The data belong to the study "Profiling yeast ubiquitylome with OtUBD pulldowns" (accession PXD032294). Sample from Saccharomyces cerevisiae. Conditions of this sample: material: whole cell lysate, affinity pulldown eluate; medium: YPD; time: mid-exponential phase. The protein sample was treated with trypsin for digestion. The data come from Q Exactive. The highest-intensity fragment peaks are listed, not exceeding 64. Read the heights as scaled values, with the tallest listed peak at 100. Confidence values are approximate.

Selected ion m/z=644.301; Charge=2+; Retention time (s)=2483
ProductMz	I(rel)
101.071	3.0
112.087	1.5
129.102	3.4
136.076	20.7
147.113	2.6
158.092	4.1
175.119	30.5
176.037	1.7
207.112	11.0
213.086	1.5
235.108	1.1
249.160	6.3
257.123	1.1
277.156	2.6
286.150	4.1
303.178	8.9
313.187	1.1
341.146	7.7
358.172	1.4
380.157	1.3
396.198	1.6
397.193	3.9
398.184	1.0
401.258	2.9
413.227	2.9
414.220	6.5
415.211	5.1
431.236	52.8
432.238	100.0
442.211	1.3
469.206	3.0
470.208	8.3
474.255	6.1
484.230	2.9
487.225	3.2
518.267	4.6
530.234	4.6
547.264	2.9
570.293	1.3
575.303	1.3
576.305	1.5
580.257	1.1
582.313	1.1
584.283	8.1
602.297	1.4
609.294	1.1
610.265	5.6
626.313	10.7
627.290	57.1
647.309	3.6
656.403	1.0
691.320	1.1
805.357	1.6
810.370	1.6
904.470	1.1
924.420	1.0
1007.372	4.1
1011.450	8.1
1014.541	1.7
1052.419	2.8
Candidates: {"LYSNYESQQR": "confident"}
Mods: none; Elemental formula: C55H82N16O20; Share of listed intensity explained: 35%; Protein: Peroxisomal protein PEX21 (PEX21, P50091); Position in protein: 111-120
Marked peaks:
  431.236 y3
  175.119 y1
  136.076 imm. Y
  303.178 y2
  1011.450 y8
  249.160 a2
  518.267 y4
  158.092 y1-NH3
  286.150 y2-NH3
  647.309 y5
  101.071 imm. Q
  413.227 y3-H2O
  277.156 b2
  810.370 y6
  112.087 imm. R-NH3
  924.420 y7